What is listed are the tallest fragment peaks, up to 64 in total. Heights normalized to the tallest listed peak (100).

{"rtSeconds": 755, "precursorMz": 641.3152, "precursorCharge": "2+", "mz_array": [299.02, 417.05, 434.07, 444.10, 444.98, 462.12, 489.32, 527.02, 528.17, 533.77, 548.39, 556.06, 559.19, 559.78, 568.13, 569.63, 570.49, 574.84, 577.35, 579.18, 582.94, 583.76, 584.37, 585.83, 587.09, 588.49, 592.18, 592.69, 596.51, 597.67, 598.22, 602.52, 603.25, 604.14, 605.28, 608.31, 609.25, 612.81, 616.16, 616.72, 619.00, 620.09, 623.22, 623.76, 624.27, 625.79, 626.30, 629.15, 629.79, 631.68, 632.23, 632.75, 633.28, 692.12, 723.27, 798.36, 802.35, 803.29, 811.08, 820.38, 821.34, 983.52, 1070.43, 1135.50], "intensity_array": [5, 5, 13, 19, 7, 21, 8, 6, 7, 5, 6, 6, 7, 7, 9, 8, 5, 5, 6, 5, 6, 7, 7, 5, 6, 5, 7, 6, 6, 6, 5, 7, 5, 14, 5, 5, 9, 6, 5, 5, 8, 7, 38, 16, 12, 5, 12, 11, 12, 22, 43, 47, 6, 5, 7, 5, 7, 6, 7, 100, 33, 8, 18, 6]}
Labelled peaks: b(3) at 299.02, a(4) at 434.07, b(4)-H2O at 444.10, b(4)-H2O+i at 444.98, b(4) at 462.12, y(4) at 489.32, b(5) at 559.19, b(10)^2 at 568.13, y(5)-H2O at 608.31, y(5)-NH3 at 609.25, y(5) at 626.30, precursor-H2O^2 at 632.75, y(6) at 723.27, y(7)-H2O at 802.35, y(7) at 820.38, y(7)+i at 821.34, y(8) at 983.52, y(9) at 1070.43, b(10) at 1135.50
Match: PNSYPPHNVEK
Estimated probability: 99%
Mods: none
Molecular formula: C57H84N16O18
Bonds covered: 7 of 10
Neutral mass: 1280.616 Da
Order not fixed by the main ion series: P1-N2, N8-E10

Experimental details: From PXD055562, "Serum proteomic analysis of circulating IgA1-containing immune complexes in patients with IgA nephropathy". Experimental condition: organism: Homo sapiens; material: blood serum; extract: polymeric IgA1 fraction. Protease for the digest: trypsin. Tandem mass spectra were obtained on LTQ Orbitrap Velos. Fragment tolerance: 0.5 m/z.